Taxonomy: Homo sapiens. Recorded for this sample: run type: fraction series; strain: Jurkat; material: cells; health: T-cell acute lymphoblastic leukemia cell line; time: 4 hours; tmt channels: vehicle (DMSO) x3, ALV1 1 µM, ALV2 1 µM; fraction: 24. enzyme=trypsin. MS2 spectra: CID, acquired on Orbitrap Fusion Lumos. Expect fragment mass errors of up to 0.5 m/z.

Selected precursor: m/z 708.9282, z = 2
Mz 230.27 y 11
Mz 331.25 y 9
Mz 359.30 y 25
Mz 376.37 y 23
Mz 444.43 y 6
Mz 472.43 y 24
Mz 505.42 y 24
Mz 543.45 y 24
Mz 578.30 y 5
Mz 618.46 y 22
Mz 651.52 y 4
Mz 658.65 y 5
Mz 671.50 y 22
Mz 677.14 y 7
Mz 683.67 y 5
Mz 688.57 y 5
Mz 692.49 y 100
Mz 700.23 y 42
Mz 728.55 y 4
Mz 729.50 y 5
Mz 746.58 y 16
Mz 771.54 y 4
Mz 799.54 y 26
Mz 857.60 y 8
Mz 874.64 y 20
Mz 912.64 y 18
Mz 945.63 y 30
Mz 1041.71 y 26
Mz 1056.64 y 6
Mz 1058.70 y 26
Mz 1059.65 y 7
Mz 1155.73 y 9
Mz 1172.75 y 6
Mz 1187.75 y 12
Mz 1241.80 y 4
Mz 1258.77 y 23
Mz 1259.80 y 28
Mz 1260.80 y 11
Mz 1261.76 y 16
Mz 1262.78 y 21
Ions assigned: 376.37 = y1, 505.42 = y2, 618.46 = y3, 746.58 = y4, 874.64 = y5, 945.63 = y6, 1058.70 = y7, 359.30 = b1, 472.43 = b2, 543.45 = b3, 671.50 = b4, 799.54 = b5, 912.64 = b6, 1041.71 = b7, 728.55 = y4-H2O, 729.50 = y4-NH3, 857.60 = y5-NH3, 331.25 = a1, 444.43 = a2, 771.54 = a5, 700.23 = precursor-H2O^2, 1059.65 = y7 isotope
Putative IDs:
#1 [TMT6plex]-ELAQQIQ[Deamidated]K[TMT6plex] [99%]
Modified residues: a TMT 6/10/11-plex tag on the N-terminus, deamidation on Q7 and a TMT 6/10/11-plex tag on K8; Chemical formula: C57[13C]8H111N13[15N]2O19; Monoisotopic mass: 1415.8390 Da; Matched intensity: 60%; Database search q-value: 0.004; Precursor neutral mass: 1415.842 Da; Order not fixed by the main ion series: none